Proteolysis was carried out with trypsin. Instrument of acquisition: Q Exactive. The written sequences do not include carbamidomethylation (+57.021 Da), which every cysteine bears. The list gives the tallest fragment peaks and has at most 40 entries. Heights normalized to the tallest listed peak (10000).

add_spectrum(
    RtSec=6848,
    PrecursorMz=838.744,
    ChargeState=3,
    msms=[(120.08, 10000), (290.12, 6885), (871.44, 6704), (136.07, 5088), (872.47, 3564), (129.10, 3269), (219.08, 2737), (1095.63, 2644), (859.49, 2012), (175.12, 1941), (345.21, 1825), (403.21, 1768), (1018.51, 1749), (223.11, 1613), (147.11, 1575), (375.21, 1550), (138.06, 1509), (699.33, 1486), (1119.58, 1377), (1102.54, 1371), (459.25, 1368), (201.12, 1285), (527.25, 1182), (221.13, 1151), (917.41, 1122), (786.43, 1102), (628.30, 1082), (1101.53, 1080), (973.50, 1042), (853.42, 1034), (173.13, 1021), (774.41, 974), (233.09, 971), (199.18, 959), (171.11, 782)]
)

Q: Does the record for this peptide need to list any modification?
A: Yes, namely oxidation on M2.

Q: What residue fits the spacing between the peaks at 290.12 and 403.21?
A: Delta = 113.09; match: leucine or isoleucine (L/I) (residue mass 113.08).

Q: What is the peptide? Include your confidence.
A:
* AM[Oxidation]ALPSSGEGLAFFTFPSIDNPTK | 0.99

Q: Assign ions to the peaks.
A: 147.11 y1 +K | 345.21 y3 +PT | 459.25 y4 +N | 774.41 y7 +SID | 871.44 y8 +P | 1018.51 y9 +F | 1119.58 y10 +T | 219.08 b2 +AM[Oxidation] | 290.12 b3 +A | 403.21 b4 +L | 917.41 b10 | 1101.53 b12 +LA | 129.10 y1-H2O | 221.13 y4-H2O 2+ | 1102.54 y10-NH3 | 171.11 internal GL | 173.13 internal SI-CO | 201.12 internal SI | 527.25 internal PSIDN | 120.08 imm(F)

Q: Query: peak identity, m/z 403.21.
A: The peak at m/z 403.21 belongs to b4, i.e. the first 4 residues (AMAL), charge 1+.